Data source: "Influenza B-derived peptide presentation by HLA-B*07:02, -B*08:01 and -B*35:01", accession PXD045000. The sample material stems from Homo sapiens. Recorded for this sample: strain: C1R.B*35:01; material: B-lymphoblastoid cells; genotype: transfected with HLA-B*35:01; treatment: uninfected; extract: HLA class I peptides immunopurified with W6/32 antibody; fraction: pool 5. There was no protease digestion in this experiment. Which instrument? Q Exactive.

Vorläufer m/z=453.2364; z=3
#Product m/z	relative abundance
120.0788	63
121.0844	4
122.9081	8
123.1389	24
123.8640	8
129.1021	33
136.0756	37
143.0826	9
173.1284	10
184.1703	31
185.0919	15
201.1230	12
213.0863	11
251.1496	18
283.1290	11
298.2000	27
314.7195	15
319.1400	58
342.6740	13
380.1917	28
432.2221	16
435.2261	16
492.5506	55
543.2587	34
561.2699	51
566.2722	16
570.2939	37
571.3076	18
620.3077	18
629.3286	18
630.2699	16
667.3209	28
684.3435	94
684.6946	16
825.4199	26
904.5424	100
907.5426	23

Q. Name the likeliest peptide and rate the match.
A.
1. TPRTNNIELHY (very strong)

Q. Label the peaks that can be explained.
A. 319.1400 (y2), 432.2221 (y3), 561.2699 (y4), 570.2939 (b5), 684.3435 (b6), 342.6740 (b6++), 543.2587 (y4-H2O), 620.3077 (y10-NH3++), 667.3209 (b6-NH3), 380.1917 (int ELH), 136.0756 (immonium Y)

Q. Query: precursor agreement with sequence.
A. Taking 453.2335 as the calculated m/z, the error equals +6.4 ppm.

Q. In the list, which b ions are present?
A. b5 and b6.

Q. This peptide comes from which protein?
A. Integrator complex subunit 13 (INTS13, Q9NVM9), residues 320 to 330.

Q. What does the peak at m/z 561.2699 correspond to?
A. The ion at m/z 561.2699 is y4, corresponding to the last 4 residues (ELHY), charge 1+.